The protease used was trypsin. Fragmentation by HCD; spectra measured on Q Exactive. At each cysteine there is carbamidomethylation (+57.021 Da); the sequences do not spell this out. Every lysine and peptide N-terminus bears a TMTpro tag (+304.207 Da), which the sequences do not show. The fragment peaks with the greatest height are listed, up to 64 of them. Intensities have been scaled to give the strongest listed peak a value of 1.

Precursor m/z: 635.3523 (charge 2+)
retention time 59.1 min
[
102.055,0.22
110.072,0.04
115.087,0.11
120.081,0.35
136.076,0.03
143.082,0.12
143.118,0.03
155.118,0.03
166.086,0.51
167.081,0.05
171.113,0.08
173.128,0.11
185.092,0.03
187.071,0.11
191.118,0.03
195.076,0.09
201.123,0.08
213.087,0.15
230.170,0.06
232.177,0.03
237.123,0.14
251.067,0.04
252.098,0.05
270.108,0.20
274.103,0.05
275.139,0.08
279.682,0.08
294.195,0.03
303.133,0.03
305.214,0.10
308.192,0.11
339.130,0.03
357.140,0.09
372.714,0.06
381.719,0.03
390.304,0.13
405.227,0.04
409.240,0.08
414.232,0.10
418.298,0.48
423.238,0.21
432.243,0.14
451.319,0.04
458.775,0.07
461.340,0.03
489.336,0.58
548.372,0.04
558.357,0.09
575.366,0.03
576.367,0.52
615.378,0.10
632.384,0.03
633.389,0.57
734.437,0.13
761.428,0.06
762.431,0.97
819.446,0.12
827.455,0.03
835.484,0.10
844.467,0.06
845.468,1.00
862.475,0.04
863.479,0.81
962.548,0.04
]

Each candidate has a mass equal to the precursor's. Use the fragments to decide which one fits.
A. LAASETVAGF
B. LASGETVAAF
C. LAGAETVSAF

The answer is B.

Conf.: almost certain
Ions assigned:
* 102.055 = E immonium
* 115.087 = internal AA-CO
* 120.081 = F immonium
* 143.082 = internal AA
* 143.118 = internal VA-CO
* 166.086 = y1
* 171.113 = internal VA
* 173.128 = internal TV-CO
* 187.071 = internal GE
* 201.123 = internal TV
* 237.123 = y2
* 274.103 = internal SGE
* 305.214 = tag ion
* 390.304 = a1
* 418.298 = b1
* 461.340 = a2
* 489.336 = b2
* 548.372 = a3
* 558.357 = b3-H2O
* 576.367 = b3
* 615.378 = b4-H2O
* 633.389 = b4
* 734.437 = a5
* 762.431 = b5
* 835.484 = a6
* 845.468 = b6-H2O
* 863.479 = b6
* 962.548 = b7